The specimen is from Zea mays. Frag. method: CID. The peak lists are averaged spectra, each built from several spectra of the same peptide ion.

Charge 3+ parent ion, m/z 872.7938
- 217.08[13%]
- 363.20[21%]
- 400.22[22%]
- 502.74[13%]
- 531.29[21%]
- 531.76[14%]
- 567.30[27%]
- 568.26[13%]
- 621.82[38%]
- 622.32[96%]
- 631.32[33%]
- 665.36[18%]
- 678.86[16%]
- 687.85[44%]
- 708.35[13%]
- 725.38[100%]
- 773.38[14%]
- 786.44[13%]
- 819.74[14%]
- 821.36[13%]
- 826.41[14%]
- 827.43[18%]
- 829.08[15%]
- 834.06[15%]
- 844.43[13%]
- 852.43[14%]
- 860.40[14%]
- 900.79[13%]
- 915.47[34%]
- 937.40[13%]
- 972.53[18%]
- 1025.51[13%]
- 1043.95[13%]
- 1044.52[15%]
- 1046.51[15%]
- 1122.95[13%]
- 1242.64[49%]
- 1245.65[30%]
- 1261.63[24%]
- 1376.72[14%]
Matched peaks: internal-ES 217.08, y7^2 363.20, y4 400.22, y12^2 621.82, y7-NH3 708.35, y7 725.38, b7 773.38, b8-H2O 826.41, b8 844.43, b9 915.47, b10-H2O 1044.52, y10 1046.51, y12 1242.64, b12 1261.63
Putative peptide: TLQESLTAAFAQIPVSSFPEVPAGR
Match confidence: fairly high, 90%
Modifications: none; Elemental formula: C118H186N30O37; Monoisotopic mass: 2615.3595 Da; Stretches of unproven order: T1-T7, F10-Q12, P14-V15, S16-F18, P19-V21, P22-R25